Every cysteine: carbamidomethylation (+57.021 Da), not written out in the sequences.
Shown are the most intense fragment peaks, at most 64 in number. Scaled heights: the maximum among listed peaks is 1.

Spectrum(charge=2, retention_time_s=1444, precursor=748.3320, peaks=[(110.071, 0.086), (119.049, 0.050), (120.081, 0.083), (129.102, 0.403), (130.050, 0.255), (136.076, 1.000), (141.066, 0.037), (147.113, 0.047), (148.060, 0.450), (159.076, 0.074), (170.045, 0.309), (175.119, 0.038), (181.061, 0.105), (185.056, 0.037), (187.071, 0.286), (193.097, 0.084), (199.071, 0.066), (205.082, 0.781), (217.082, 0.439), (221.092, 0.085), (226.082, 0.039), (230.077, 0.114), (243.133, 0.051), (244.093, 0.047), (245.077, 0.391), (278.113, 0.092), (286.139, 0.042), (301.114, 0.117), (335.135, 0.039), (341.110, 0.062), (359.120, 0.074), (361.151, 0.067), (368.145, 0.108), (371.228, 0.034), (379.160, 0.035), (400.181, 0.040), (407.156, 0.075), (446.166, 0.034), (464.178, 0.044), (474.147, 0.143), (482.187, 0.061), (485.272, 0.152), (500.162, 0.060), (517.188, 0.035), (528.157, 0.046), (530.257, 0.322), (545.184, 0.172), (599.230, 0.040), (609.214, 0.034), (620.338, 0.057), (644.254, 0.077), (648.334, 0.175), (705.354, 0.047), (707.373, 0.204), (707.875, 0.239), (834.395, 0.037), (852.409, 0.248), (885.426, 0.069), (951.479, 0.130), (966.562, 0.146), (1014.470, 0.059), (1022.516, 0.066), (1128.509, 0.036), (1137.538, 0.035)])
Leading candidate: DENDAVKIEGGYGE - 99%
Molecular formula: C62H94N16O27 | Calculated monoisotopic mass: 1494.6474 Da | Matched intensity: 67% | Bonds covered: 10 of 13 | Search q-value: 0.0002 | Protein: Membrane-associated protease 1 (RIL182_02786, C7GEF0) | Position in protein: 129-142 | Organism: Roseburia intestinalis | Precursor neutral mass: 1494.649 Da | Order taken from the database: D1-E2, K7-I8
Matched peaks: {"y1-H2O": 130.050, "Imm-Y": 136.076, "y1": 148.060, "y2-H2O": 187.071, "internal-GY-CO": 193.097, "y2": 205.082, "a2": 217.082, "internal-GY": 221.092, "internal-EN-H2O": 226.082, "internal-ND": 230.077, "internal-IE": 243.133, "internal-EN": 244.093, "b2": 245.077, "internal-GGY": 278.113, "internal-DAV": 286.139, "internal-NDA": 301.114, "internal-GGYG": 335.135, "b3-H2O": 341.110, "b3": 359.120, "y3": 368.145, "internal-KIE": 371.228, "internal-NDAV": 400.181, "y4-H2O": 407.156, "y5-H2O": 464.178, "b4": 474.147, "y5": 482.187, "a5": 517.188, "b5-NH3": 528.157, "b5": 545.184, "b6": 644.254, "y8-H2O": 834.395, "y8": 852.409, "b8": 885.426, "y9": 951.479, "b9": 1014.470, "y10": 1022.516, "b11": 1128.509, "y11": 1137.538}

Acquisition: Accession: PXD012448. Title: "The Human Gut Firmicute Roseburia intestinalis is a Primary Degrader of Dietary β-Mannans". The origin of the sample is Roseburia intestinalis L1-82. Mid-exponential cultures; bead-beating lysis, TCA precipitation, SDS-PAGE cut into five slices, in-gel tryptic digestion, C18 ZipTip desalting; nanoLC-MS/MS on Q Exactive; MaxQuant label-free quantification. Recorded for this sample: strain: L1-82; genome: PRJNA30005; medium: YCFA with 0.5% acetylated galactoglucomannan; time: mid-exponential phase. For digestion, trypsin was used. Setup: Q Exactive, HCD.